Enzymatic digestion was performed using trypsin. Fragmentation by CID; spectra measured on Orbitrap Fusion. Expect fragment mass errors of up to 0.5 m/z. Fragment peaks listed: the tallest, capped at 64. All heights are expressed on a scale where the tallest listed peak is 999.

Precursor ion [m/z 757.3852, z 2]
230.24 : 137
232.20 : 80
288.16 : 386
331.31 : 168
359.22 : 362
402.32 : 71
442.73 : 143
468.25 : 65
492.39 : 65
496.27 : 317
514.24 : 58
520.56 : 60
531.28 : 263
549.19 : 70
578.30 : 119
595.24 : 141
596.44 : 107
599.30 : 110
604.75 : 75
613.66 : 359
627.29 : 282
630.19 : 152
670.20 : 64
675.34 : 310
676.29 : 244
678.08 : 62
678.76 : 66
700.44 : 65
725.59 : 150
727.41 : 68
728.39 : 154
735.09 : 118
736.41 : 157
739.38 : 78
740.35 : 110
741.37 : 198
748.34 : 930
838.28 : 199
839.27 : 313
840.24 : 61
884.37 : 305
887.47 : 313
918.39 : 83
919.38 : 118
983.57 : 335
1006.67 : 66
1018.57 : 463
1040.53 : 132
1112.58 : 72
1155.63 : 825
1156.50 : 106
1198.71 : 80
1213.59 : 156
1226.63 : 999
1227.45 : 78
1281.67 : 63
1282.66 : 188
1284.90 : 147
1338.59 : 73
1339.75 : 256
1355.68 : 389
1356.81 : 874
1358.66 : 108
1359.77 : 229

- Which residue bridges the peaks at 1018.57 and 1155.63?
  Gap: 137.06 | Match: histidine (H) | Residue mass: 137.06

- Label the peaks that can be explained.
  288.16 (y2); 331.31 (a1); 359.22 (b1); 442.73 (b5++); 468.25 (a2); 492.39 (b6++); 496.27 (b2); 514.24 (y5-NH3); 531.28 (y5); 578.30 (y10++); 599.30 (a3); 627.29 (b3); 630.19 (y6); 728.39 (a4); 739.38 (b4-NH3); 740.35 (y7-H2O); 741.37 (y7-NH3); 748.34 (p-H2O++); 884.37 (b5); 887.47 (y8); 983.57 (b6); 1018.57 (y9); 1040.53 (b7); 1155.63 (y10); 1156.50 (y10 isotope); 1226.63 (b9); 1227.45 (b9 isotope); 1339.75 (b10)

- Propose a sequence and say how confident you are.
  (+229.16)-EHMEQVGGEIR - firm, 99%

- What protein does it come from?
  Syntaxin 1A (PAPYR_5039, A0ABQ8UKN6), residues 49 to 59.

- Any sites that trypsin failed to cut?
  The peptide contains none.

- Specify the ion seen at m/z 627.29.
  The peak at m/z 627.29 comes from b3, that is, the first 3 residues (EHM), charge 1+.